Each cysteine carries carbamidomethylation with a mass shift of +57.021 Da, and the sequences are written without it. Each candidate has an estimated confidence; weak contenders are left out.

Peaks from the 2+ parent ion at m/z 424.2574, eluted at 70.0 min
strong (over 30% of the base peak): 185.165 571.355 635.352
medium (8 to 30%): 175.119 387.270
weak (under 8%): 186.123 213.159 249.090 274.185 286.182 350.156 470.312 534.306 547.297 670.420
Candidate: LVTM[+15.9949]IVR
Posterior probability: 99%
PTMs: oxidation on M4; Cleavages seen: 5 of 6; Precursor neutral mass: 846.500 Da; Stretches of unproven order: L1-V2
Annotated peaks: 571.355 (y5-CH4SO+), 185.165 (a2+), 635.352 (y5+), 175.119 (y1+), 387.270 (y3+), 670.420 (y6-CH4SO+), 534.306 (y4+), 213.159 (b2+), 249.090 (internal TM[+15.9949]), 274.185 (y2+)

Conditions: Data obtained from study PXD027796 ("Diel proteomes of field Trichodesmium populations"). Digest: trypsin. Measurements were performed with Q Exactive HF as the instrument.